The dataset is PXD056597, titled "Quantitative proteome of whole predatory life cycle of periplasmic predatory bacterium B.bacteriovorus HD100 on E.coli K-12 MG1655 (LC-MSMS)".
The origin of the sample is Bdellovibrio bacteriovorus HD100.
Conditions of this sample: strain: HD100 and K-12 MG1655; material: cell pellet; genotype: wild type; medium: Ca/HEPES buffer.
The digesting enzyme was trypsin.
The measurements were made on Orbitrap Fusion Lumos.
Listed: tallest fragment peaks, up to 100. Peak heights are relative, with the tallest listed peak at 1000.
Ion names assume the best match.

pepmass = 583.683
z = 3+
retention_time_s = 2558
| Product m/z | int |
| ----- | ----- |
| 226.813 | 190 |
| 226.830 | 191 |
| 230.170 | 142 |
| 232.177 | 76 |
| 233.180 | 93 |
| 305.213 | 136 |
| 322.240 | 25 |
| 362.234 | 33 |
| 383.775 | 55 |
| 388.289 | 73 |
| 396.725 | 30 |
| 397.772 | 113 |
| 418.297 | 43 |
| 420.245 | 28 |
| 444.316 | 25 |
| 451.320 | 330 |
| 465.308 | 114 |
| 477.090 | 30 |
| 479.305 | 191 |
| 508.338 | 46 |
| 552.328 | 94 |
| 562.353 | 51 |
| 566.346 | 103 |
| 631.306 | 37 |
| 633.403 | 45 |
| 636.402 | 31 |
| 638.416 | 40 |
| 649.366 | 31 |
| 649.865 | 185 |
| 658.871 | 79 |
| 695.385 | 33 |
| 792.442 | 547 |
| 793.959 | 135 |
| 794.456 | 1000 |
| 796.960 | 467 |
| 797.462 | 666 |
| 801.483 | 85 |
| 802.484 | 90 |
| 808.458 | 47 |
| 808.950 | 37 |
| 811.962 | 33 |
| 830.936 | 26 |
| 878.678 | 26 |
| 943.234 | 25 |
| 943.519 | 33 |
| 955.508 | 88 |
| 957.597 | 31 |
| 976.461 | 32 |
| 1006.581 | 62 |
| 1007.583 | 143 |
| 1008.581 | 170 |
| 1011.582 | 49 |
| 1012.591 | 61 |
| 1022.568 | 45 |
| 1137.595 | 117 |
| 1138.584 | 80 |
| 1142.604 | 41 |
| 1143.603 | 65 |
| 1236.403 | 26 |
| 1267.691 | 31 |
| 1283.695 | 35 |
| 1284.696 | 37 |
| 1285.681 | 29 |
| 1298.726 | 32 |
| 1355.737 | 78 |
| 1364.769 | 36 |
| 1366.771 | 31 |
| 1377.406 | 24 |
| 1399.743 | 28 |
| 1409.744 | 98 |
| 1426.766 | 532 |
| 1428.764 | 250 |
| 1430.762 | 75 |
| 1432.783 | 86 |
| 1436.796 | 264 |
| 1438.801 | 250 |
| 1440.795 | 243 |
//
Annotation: 305.213 (tag ion), 362.234 (b1), 396.725 (y4++), 397.772 (b2++), 451.320 (y1), 479.305 (b3++), 566.346 (y2), 649.865 (b6++), 695.385 (y3), 792.442 (y4), 955.508 (y5), 957.597 (b3), 1298.726 (b6)
Likeliest peptide: (+304.21)-GK(+304.21)YPEDK(+304.21) (0.99)
PTMs: a TMTpro tag on the N-terminus, a TMTpro tag on K2 and a TMTpro tag on K7; Molecular formula: C61[13C]21H132N12[15N]6O22; Calculated mass: 1748.0290 Da; Matched intensity: 20%; Bonds covered: 6 of 6; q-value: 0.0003; Taxon: Bdellovibrio bacteriovorus; Residues whose order the peaks leave open: none